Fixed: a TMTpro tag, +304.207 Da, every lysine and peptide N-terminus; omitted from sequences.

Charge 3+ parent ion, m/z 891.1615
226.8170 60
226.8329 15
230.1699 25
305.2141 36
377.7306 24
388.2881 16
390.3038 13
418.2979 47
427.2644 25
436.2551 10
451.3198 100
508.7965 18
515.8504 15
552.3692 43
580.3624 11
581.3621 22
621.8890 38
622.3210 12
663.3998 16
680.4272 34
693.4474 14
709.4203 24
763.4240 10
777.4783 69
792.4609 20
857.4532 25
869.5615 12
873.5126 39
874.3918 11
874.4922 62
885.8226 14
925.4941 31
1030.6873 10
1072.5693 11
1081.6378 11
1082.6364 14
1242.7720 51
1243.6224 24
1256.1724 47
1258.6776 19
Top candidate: IYQSEFGNWPDFKK - 0.99
Modified residues: only the fixed ones
Elemental formula: C108[13C]21H190N22[15N]6O32
Explained intensity: 40%
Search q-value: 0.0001
Protein match: Putative lipoprotein (Bd0296, Q6MR05)
Species: Bdellovibrio bacteriovorus
Neutral mass: 2670.463 Da
Stretches of unproven order: S4-E5, G7-N8, P10-D11, F12-K13
Peak annotations: cleaved tag 305.2141, a1 390.3038, b1 418.2979, y1 451.3198, y3^2+ 515.8504, b2 581.3621, y5^2+ 621.8890, b3 709.4203, int. PDFK 792.4609, b5 925.4941, y3 1030.6873, b6 1072.5693, y5 1242.7720, b8 1243.6224

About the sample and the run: The sample was prepared from Bdellovibrio bacteriovorus HD100. The sample: strain: HD100 and K-12 MG1655; material: cell pellet; genotype: wild type; medium: Ca/HEPES buffer. The sample was digested using trypsin. The measurements were made on Orbitrap Fusion Lumos.